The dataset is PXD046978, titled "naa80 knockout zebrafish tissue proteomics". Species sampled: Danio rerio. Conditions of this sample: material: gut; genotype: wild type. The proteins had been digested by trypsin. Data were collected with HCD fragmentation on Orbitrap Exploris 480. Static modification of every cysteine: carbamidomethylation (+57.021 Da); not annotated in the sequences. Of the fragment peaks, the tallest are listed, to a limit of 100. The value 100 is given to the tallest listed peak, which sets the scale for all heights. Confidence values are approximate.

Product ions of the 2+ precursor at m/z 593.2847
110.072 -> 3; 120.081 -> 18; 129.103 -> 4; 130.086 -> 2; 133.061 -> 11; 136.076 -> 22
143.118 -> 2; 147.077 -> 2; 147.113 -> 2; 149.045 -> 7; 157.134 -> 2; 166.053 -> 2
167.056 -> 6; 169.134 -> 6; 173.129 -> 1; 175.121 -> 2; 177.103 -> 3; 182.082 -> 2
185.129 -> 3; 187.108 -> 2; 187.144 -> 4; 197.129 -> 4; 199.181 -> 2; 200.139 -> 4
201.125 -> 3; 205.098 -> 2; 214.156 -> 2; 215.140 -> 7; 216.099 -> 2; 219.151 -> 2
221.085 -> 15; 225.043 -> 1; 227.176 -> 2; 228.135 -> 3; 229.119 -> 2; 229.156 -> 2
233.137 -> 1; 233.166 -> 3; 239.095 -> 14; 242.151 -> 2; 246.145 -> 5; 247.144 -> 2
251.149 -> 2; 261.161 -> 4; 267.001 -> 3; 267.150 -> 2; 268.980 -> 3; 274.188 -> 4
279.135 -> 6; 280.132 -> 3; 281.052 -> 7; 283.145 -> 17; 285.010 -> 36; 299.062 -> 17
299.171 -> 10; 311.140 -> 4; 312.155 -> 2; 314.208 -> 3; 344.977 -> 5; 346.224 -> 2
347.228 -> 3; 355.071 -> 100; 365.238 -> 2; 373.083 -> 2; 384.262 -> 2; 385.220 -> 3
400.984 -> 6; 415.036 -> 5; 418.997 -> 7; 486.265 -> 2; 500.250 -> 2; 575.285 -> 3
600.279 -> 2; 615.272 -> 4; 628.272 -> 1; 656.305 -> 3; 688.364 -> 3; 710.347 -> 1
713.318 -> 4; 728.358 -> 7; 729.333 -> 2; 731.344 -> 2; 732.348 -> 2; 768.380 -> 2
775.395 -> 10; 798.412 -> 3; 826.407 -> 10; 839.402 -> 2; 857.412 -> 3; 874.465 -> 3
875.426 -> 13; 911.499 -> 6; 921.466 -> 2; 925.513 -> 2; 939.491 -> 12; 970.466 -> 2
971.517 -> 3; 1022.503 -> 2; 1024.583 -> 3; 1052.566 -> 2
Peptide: YFFIDDHTK [very high]
Chemical formula: C57H76N12O16
Precursor mass error: +3.9 ppm
Protein: Epiplakin isoform X1 (eppk1, A0AC58HX54)
Position in protein: 1752-1760
Species: Danio rerio
Precursor neutral mass: 1184.555 Da
Peak annotations: Imm-H (110.072), Imm-F (120.081), y(1)-H2O (129.103), y(1)-NH3 (130.086), Imm-Y (136.076), y(1) (147.113), a(2) (283.145), b(2) (311.140), y(3) (385.220), y(4) (500.250), y(5) (615.272), y(6)-H2O (710.347), y(6) (728.358), y(7)-H2O (857.412), y(7) (875.426), y(8) (1022.503)